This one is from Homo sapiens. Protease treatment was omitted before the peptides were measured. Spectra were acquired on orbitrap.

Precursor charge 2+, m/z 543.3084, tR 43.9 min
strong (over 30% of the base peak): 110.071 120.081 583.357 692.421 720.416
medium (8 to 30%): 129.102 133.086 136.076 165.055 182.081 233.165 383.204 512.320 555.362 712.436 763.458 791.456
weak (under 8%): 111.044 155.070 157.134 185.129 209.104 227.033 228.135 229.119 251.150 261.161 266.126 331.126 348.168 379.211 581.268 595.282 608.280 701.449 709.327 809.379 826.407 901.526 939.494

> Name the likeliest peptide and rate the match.
RLLEAHALY [firm]

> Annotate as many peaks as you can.
| m/z | ion |
|---|---|
| 110.071 | imm. H |
| 136.076 | imm. Y |
| 157.134 | int. AL-CO |
| 182.081 | y1 |
| 185.129 | int. AL |
| 209.104 | int. AH |
| 512.320 | b4 |
| 555.362 | a5 |
| 583.357 | b5 |
| 692.421 | a6 |
| 720.416 | b6 |
| 763.458 | a7 |
| 791.456 | b7 |

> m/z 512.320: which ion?
The ion at m/z 512.320 is b4, corresponding to the first 4 residues (RLLE), charge 1+.

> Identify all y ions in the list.
y1.